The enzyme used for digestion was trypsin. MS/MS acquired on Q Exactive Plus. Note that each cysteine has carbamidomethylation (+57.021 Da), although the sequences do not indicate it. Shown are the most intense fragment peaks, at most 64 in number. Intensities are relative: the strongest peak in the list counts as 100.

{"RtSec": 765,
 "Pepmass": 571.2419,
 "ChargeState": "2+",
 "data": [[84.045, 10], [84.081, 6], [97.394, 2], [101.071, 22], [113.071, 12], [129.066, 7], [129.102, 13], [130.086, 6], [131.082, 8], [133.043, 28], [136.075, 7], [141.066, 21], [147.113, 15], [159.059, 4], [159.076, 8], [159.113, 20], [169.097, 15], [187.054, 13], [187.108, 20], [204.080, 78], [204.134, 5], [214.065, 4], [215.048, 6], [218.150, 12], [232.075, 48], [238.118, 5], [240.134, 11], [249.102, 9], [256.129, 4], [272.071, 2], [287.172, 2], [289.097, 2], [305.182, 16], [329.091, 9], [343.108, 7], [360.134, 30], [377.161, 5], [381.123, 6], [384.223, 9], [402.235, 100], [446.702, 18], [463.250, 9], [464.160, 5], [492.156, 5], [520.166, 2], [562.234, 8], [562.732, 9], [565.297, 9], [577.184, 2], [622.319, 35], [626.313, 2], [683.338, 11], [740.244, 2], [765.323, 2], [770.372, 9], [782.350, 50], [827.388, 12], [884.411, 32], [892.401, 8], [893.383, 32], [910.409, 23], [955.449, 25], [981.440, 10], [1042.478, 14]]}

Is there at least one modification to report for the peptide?
No, none.

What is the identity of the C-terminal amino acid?
K (lysine).

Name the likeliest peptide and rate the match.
{"CAQCGYPSAK": "99%"}

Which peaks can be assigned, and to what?
147.113 -> y1 | 218.150 -> y2 | 305.182 -> y3 | 402.235 -> y4 | 565.297 -> y5 | 622.319 -> y6 | 782.350 -> y7 | 910.409 -> y8 | 981.440 -> y9 | 232.075 -> b2 | 360.134 -> b3 | 520.166 -> b4 | 577.184 -> b5 | 740.244 -> b6 | 129.102 -> y1-H2O | 130.086 -> y1-NH3 | 287.172 -> y3-H2O | 384.223 -> y4-H2O | 765.323 -> y7-NH3 | 892.401 -> y8-H2O | 893.383 -> y8-NH3 | 446.702 -> y8-H2O++ | 214.065 -> b2-H2O | 343.108 -> b3-NH3 | 133.043 -> a1 | 204.080 -> a2 | 562.234 -> precursor-H2O++ | 562.732 -> precursor-NH3++ | 131.082 -> int SA-CO | 141.066 -> int SA-H2O | 159.076 -> int SA | 238.118 -> int PSA-H2O | 256.129 -> int PSA | 289.097 -> int QC | 381.123 -> int CGY | 84.045 -> imm Q-NH3 | 84.081 -> imm K-NH3 | 101.071 -> imm Q | 136.075 -> imm Y